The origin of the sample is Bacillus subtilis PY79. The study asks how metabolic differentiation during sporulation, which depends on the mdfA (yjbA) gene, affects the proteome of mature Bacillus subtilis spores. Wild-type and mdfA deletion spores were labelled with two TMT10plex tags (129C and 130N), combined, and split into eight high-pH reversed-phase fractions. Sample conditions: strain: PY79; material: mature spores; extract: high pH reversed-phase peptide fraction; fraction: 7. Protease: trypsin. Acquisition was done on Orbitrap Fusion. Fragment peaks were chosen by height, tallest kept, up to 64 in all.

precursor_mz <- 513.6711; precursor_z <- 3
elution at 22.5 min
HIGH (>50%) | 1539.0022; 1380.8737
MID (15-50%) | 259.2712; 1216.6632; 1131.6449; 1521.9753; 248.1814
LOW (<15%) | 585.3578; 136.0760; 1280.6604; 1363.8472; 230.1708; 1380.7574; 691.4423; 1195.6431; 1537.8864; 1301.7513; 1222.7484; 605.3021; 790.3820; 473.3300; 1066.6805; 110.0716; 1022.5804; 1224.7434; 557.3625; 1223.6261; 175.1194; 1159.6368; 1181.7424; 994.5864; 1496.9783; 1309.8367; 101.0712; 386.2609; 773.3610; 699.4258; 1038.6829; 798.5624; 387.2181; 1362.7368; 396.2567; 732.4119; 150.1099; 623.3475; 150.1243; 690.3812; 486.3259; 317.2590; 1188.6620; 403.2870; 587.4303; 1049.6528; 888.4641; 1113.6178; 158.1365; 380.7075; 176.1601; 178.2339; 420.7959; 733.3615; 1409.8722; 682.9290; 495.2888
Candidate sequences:
  (+229.16)-K(+229.16)PRPEPK(+229.16): 0.80
Observed mass: 1537.991 Da
Explained peaks: 1539.0022 precursor+; 230.1708 tag ion; 473.3300 y2+; 1066.6805 b5+; 699.4258 y4+; 1038.6829 a5+; 587.4303 b1+; 1049.6528 b5-NH3+; 420.7959 b3++
Probably co-isolated: (+229.16)-VGQAYGQGTNSAR [z=3] - 175.1194 y1+; 386.2609 b2+; 585.3578 b4+; 605.3021 y6+; 733.3615 y7+; 790.3820 y8+